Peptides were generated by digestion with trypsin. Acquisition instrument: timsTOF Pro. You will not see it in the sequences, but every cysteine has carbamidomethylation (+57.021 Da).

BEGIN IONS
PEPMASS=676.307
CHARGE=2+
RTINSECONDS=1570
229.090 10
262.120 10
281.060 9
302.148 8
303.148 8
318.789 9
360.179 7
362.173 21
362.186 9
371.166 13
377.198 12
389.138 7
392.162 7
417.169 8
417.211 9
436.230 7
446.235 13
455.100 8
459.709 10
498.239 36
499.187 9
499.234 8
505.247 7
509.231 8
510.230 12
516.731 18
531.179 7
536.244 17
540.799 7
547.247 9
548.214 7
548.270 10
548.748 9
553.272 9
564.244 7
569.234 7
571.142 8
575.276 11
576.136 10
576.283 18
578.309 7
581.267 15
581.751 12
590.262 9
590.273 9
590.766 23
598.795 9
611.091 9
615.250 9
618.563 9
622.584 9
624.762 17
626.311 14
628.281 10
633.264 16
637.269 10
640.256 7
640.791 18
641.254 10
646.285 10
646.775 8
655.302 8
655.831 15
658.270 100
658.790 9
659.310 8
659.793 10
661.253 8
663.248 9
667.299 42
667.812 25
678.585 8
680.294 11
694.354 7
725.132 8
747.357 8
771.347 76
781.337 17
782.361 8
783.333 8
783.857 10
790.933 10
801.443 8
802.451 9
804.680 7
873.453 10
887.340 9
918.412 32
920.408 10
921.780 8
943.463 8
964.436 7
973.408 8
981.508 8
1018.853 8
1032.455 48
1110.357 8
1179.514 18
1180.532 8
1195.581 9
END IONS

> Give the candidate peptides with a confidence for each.
1. ATFNFLCHEGR (confidence 99%)

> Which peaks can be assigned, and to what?
658.270 y5; 771.347 y6; 1032.455 y8; 667.299 prec-H2O^2; 498.239 y4; 918.412 y7; 667.812 prec-NH3^2; 1179.514 y9; 640.791 y10^2; 516.731 y8^2; 581.267 b5; 510.230 internal TFNF; 581.751 y9-NH3^2; 641.254 y5-NH3; 459.709 y7^2; 590.273 y9^2; 553.272 a5; 302.148 b3-H2O; 973.408 b8-H2O; 417.169 b4-NH3; 564.244 b5-NH3; 694.354 b6; 640.256 y5-H2O

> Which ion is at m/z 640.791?
m/z: 640.791 | Ion: y10^2 | Description: the last 10 residues (TFNFLCHEGR), charge 2+

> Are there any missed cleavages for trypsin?
There are none.

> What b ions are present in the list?
b5 and b6.